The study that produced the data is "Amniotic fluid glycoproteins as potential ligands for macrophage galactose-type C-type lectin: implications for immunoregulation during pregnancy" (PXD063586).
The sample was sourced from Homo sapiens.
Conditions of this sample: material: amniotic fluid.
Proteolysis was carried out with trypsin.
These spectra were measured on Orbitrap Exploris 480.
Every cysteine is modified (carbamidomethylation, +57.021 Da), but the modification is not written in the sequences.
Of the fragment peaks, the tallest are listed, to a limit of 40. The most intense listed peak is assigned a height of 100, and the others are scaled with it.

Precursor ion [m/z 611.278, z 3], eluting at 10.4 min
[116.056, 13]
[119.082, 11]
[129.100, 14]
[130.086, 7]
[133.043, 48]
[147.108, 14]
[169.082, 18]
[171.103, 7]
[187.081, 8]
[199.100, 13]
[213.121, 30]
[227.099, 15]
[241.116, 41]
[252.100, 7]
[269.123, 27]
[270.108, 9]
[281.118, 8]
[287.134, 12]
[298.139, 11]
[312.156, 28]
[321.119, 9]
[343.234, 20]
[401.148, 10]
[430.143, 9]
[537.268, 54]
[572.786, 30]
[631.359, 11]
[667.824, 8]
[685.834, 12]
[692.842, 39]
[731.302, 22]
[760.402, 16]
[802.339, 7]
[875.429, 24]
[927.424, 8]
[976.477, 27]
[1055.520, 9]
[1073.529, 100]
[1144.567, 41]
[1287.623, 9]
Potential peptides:
* EGTCPE(me)APTDECKPVK | 0.90
Mods: methylation on E6
Explained intensity: 74%
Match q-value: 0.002
Protein match: Serotransferrin (TF, P02787)
Location: 347-362
Organism: Homo sapiens
Measured neutral mass: 1830.812 Da
Residues whose order the peaks leave open: E1-C4, C12-K13, P14-K16
Annotated peaks:
  129.10 y1-H2O
  130.09 y1-NH3
  133.04 imm. C(cam)
  213.12 internal-PE(me)-CO
  241.12 internal-PE(me)
  270.11 b3-H2O
  312.16 internal-PE(me)A
  343.23 y3
  401.15 internal-CPE(me)
  430.14 b4-H2O
  537.27 y9 2+
  572.79 y10 2+
  631.36 y5
  692.84 y12 2+
  731.30 internal-PTDECK
  760.40 y6
  875.43 y7
  976.48 y8
  1055.52 y9-H2O
  1073.53 y9
  1144.57 y10
  1287.62 y11